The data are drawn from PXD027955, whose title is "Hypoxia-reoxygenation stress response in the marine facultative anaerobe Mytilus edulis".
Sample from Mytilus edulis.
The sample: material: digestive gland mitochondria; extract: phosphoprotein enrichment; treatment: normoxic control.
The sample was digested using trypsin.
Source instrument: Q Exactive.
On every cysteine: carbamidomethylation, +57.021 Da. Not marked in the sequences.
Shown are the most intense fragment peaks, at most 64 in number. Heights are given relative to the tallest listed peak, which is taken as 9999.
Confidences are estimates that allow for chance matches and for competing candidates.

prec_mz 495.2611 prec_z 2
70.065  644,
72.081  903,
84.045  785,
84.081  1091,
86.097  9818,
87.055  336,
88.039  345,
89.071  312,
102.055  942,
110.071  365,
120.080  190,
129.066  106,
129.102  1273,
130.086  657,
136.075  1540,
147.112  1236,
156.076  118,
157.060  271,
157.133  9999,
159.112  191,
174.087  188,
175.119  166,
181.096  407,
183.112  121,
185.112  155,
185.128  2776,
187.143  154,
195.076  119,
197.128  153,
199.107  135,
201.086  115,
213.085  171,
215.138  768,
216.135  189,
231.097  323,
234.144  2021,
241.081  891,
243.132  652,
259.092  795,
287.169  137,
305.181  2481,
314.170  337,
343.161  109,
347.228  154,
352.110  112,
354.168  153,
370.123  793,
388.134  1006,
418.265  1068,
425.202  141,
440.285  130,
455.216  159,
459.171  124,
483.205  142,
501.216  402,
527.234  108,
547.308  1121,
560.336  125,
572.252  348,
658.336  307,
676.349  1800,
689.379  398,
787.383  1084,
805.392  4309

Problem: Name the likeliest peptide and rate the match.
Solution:
  ALEEEIASK, 99%

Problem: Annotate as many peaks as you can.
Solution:
ion	m/z
y1	147.11
y2	234.14
y3	305.18
y4	418.27
y5	547.31
y6	676.35
y7	805.39
b2	185.13
b3	314.17
b5	572.25
y1-H2O	129.10
y1-NH3	130.09
y2-H2O	216.14
y3-H2O	287.17
y6-H2O	658.34
y7-H2O	787.38
b4-H2O	425.20
a2	157.13
int. LE-CO	215.14
int. EE-CO	231.10
int. EE-H2O	241.08
int. LE	243.13
int. EE	259.09
int. EEE-H2O	370.12
int. EEE	388.13
int. LEEE	501.22
immonium E-H2O	84.05
immonium K-NH3	84.08
immonium L/I	86.10
immonium E	102.06

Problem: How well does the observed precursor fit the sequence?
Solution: The expected m/z is 495.2611, making the error 0.0 ppm.

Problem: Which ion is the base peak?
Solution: mz=157.133; ion=a2; description=the first 2 residues (AL), charge 1+, minus CO

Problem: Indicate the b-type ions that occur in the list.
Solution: b2, b3 and b5.